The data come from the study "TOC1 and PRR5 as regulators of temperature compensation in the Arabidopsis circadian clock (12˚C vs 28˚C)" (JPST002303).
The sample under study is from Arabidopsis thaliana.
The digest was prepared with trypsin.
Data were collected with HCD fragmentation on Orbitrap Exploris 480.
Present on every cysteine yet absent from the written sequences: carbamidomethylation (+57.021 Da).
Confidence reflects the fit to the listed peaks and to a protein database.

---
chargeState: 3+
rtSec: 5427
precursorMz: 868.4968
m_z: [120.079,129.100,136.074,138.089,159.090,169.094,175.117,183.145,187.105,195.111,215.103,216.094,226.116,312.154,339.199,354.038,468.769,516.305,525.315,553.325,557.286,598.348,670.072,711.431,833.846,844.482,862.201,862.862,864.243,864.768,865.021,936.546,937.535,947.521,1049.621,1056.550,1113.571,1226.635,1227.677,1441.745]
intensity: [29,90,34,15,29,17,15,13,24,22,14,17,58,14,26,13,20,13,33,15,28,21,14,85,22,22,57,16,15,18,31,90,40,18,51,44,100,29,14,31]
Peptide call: KLQDILPQIISQLGPDNLDNLKK, 0.90
Modifications: none; Chemical formula: C116H199N31O36; Theoretical neutral mass: 2602.4694 Da; Precursor error: -0.3 ppm; Cleavages seen: 8 of 22; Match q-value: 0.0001; Source protein: Nascent polypeptide-associated complex subunit beta (At1g73230, Q9CAT7); Protein positions: 92-114; Organism: Arabidopsis thaliana; Observed mass: 2602.469 Da; Order taken from the database: K1-I5, P7-Q8, S11-L13, P15-D16, N17-K23
Assignments:
- 129.100: y_1-H2O
- 216.094: int SQ
- 226.116: int PQ
- 339.199: int LPQ
- 468.769: b_8^2
- 516.305: b_9-H2O^2
- 525.315: b_9^2
- 557.286: y_10^2
- 598.348: b_5
- 711.431: b_6
- 844.482: y_7
- 936.546: b_8
- 1049.621: b_9
- 1056.550: y_9
- 1113.571: y_10
- 1441.745: y_13